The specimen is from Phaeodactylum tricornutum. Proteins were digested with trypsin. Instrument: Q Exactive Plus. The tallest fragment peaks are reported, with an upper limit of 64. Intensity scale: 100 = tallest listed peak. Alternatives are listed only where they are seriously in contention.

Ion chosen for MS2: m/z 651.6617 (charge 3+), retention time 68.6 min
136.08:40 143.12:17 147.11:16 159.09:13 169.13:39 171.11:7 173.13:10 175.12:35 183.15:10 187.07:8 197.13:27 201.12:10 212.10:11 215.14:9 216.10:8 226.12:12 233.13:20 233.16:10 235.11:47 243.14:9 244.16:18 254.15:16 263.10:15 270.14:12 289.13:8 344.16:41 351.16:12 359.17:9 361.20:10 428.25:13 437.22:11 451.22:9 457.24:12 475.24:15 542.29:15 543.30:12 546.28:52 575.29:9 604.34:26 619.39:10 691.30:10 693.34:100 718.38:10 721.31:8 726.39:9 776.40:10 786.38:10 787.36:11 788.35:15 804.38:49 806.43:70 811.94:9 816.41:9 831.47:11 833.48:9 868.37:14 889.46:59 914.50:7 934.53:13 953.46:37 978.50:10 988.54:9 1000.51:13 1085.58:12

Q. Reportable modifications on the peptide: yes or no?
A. Yes. What should be reported: oxidation on M10.

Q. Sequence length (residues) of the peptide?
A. Residue count: 16.

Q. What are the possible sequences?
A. DFNKEGLPVM(ox)IFANWR - very strong, 99%

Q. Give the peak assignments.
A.
- 175.12: y1
- 361.20: y2
- 475.24: y3
- 546.28: y4
- 693.34: y5
- 806.43: y6
- 953.46: y7
- 575.29: y9 2+
- 263.10: b2
- 691.30: b6
- 804.38: b7
- 451.22: b8 2+
- 1000.51: b9
- 889.46: y7-CH4SO
- 988.54: y8-CH4SO
- 1085.58: y9-CH4SO
- 543.30: y9-CH4SO 2+
- 786.38: b7-H2O
- 787.36: b7-NH3
- 235.11: a2
- 143.12: internal GL-CO
- 169.13: internal PV-CO
- 171.11: internal GL
- 187.07: internal EG
- 197.13: internal PV
- 243.14: internal NK
- 344.16: internal PVM(ox)
- 428.25: internal KEGL
- 159.09: imm(W)